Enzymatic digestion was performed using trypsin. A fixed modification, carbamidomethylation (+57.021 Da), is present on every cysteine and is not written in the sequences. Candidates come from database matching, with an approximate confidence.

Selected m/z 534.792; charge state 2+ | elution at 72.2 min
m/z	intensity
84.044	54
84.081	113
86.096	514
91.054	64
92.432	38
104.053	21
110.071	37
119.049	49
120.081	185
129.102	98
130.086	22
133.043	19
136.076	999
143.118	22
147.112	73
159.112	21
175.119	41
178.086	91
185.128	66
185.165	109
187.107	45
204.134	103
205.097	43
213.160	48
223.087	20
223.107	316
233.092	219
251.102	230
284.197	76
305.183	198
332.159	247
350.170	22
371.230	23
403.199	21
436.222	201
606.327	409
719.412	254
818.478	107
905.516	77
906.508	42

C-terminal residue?
K, that is, lysine.

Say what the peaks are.
ion	m/z
y1 +K	147.11
y2 +G	204.13
y3 +T	305.18
y4 +M	436.22
y6 +AV	606.33
y7 +I	719.41
y8 +V	818.48
y9 +S	905.52
b2 +YS	251.10
b3 +V	350.17
y1-H2O	129.10
y1-NH3	130.09
y2-NH3	187.11
b2-H2O	233.09
b3-H2O	332.16
a2	223.11
int. IA	185.13
int. VI-CO	185.17
int. VI	213.16
int. VIA	284.20
int. SVIA	371.23
int. AVMT	403.20
imm. K-NH3	84.08
imm. L/I	86.10
imm. M	104.05
imm. Y	136.08

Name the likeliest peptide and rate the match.
YSVIAVMTGK
Assignment confidence: 99%
Alternatives: n/a